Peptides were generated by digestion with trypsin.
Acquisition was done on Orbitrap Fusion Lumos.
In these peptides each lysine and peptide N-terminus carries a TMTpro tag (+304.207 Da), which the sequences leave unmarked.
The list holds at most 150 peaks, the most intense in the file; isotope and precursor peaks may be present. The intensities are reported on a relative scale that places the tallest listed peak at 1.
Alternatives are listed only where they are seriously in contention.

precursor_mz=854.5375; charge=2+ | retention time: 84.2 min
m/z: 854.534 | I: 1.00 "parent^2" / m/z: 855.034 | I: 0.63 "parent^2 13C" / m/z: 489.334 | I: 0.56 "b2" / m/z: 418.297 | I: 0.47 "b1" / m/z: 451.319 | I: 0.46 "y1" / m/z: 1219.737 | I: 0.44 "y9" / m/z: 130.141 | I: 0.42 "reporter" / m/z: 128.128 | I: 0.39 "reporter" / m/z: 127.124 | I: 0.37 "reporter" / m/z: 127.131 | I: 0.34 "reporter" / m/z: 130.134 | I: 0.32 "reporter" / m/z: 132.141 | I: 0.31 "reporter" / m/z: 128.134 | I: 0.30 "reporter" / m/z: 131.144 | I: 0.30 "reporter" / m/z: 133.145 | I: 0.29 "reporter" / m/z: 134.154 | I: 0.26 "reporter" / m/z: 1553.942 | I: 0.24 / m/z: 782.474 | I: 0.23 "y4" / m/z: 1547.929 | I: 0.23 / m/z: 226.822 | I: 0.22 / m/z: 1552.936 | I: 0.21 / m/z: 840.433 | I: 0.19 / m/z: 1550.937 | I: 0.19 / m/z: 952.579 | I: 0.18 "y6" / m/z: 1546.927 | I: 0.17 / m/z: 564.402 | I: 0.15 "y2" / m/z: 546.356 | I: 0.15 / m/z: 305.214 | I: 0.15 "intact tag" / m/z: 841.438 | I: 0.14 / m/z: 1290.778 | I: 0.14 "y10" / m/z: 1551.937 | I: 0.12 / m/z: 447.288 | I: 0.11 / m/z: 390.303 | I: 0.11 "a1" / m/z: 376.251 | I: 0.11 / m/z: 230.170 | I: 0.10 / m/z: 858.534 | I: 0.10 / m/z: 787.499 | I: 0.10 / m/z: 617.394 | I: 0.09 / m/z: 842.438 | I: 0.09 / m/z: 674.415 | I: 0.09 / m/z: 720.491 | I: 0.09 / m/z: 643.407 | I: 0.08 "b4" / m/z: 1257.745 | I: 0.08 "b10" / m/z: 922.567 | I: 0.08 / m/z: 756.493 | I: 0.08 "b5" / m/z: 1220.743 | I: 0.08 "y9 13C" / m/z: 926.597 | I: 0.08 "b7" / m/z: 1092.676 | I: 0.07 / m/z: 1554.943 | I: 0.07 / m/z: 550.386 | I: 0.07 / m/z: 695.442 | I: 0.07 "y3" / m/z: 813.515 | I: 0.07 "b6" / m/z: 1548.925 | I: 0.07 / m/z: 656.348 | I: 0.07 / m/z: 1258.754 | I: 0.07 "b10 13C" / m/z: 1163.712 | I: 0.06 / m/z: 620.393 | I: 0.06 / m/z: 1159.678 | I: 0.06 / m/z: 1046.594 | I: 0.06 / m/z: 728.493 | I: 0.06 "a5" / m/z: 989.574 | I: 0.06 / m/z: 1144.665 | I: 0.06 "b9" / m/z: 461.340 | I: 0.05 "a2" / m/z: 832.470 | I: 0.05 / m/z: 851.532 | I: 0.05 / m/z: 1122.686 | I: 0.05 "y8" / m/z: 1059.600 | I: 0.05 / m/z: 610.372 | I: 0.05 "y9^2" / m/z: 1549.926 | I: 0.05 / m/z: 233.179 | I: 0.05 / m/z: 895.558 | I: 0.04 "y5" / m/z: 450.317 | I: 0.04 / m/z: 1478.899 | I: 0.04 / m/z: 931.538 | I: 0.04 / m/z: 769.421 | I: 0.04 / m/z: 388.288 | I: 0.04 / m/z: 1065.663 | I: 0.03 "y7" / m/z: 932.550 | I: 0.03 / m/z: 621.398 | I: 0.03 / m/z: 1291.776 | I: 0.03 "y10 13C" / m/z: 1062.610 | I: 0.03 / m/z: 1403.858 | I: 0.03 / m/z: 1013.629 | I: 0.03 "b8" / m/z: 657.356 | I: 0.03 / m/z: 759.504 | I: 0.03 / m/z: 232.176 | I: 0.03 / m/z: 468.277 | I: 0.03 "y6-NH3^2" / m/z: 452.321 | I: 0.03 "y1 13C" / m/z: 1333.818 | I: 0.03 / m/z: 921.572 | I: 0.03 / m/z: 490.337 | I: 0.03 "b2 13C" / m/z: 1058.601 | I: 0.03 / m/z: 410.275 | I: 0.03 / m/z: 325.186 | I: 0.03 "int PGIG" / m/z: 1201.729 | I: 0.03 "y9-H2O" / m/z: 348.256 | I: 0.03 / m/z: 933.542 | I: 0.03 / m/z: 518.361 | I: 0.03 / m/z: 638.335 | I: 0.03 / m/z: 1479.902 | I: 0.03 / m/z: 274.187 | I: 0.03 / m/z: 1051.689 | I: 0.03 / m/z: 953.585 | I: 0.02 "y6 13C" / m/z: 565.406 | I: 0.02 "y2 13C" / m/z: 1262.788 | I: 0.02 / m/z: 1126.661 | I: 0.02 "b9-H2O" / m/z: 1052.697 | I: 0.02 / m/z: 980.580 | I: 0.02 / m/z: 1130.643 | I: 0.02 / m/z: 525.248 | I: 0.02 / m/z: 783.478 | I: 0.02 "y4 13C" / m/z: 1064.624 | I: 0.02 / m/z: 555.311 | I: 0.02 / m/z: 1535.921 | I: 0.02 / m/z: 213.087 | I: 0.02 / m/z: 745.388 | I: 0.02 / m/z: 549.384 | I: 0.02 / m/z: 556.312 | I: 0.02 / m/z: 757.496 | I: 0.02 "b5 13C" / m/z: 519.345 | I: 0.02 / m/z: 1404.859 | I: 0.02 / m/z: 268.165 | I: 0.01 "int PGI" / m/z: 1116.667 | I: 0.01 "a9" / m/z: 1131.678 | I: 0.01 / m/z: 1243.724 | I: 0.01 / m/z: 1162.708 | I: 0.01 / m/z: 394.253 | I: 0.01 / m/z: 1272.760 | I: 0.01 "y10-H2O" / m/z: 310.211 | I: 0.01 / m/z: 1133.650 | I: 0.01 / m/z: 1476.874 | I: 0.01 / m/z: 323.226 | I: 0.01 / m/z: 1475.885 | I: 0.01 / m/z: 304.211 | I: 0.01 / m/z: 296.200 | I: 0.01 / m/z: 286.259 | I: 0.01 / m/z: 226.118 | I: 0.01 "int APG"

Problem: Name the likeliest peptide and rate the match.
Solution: LAPGIGISMIK (0.99)

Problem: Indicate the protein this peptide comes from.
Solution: Outer membrane protein beta-barrel domain-containing protein (Bd3340, Q6MI35), residues 95 to 105.